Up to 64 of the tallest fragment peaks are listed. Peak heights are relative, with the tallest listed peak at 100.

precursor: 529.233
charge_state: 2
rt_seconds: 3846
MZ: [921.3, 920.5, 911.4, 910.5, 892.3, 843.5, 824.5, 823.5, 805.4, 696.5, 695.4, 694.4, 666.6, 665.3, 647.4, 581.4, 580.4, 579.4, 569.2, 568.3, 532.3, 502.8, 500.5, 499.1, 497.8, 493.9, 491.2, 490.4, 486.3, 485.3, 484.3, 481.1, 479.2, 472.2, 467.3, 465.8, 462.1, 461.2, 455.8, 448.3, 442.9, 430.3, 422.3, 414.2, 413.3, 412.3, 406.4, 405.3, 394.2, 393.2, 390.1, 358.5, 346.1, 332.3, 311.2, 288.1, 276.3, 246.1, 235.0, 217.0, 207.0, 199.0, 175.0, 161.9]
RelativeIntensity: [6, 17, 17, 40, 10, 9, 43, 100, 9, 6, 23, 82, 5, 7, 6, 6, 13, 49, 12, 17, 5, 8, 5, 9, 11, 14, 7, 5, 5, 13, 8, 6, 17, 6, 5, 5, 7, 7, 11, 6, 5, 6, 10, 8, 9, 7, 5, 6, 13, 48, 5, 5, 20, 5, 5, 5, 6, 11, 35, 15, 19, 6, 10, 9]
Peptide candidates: {"FSEDADFAR": 0.99}
Theoretical neutral mass: 1056.4512 Da; Intensity explained: 68%; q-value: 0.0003; Order not shown by the fragments: A5-D6
Peaks accounted for: 175.0: y1; 207.0: a2; 217.0: b2-H2O; 235.0: b2; 246.1: y2; 346.1: b3-H2O; 393.2: y3; 394.2: y3 M+1; 412.3: y7 2+; 455.8: y8 2+; 461.2: b4-H2O; 479.2: b4; 491.2: y4-NH3; 532.3: b5-H2O; 579.4: y5; 580.4: y5 M+1; 665.3: b6; 694.4: y6; 695.4: y6 M+1; 805.4: y7-H2O; 823.5: y7; 824.5: y7 M+1; 892.3: y8-H2O; 910.5: y8; 911.4: y8 M+1

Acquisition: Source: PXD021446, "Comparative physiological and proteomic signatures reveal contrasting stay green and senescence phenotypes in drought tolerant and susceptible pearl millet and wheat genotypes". Organisms in this study: Triticum aestivum and [Pennisetum] glaucum subsp. monodii. Conditions of this sample: extract: total protein, SDS-PAGE pre-fractionated, in-gel tryptic digest. The proteins had been digested by trypsin. The mass spectrometer used was LTQ Orbitrap Elite, with CID as the fragmentation method. Fragment m/z values are accurate only to about 0.5.